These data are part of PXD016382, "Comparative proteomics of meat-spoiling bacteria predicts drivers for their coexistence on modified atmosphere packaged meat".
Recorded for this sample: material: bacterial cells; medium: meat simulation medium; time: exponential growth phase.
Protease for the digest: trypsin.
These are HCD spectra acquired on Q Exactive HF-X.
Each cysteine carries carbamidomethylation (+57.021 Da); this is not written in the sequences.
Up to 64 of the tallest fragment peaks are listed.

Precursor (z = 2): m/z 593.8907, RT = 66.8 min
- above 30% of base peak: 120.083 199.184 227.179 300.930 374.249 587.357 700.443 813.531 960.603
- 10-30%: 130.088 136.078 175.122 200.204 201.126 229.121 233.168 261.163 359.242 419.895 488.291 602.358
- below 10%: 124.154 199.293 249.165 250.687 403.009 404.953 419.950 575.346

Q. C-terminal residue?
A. R (arginine).

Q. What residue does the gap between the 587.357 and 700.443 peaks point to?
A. The spacing of 113.086 matches leucine or isoleucine (L/I), whose residue mass is 113.084.

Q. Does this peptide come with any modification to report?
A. Nope.

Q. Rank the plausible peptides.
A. LLFLIVEAIR
P(correct): 99%

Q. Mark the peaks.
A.
* 175.12 = y1
* 359.24 = y3
* 488.29 = y4
* 587.36 = y5
* 700.44 = y6
* 813.53 = y7
* 960.60 = y8
* 227.18 = b2
* 374.25 = b3
* 199.18 = a2
* 201.13 = int VE-CO
* 229.12 = int VE
* 233.17 = int LF-CO
* 261.16 = int LF
* 120.08 = imm F